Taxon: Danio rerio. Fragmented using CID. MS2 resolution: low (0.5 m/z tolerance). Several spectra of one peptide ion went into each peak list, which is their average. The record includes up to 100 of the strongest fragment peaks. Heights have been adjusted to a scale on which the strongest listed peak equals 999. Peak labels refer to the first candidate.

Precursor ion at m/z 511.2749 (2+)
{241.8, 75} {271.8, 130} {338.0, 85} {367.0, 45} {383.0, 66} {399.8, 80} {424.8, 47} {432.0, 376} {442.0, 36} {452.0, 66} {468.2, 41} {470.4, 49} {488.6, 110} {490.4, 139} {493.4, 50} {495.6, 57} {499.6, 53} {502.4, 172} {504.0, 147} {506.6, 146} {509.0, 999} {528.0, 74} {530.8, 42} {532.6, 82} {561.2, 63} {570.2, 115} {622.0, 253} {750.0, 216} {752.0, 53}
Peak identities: 338.0 is y2, 452.0 is y3, 509.0 is y4, 622.0 is y5, 750.0 is y6, 432.0 is y7++, 271.8 is b3, 399.8 is b4, 570.2 is b6, 383.0 is b4-NH3
Plausible peptides:
  SAIQLGNYR | confident, 99%
Theoretical neutral mass: 1020.5352 Da | Explained intensity: 62%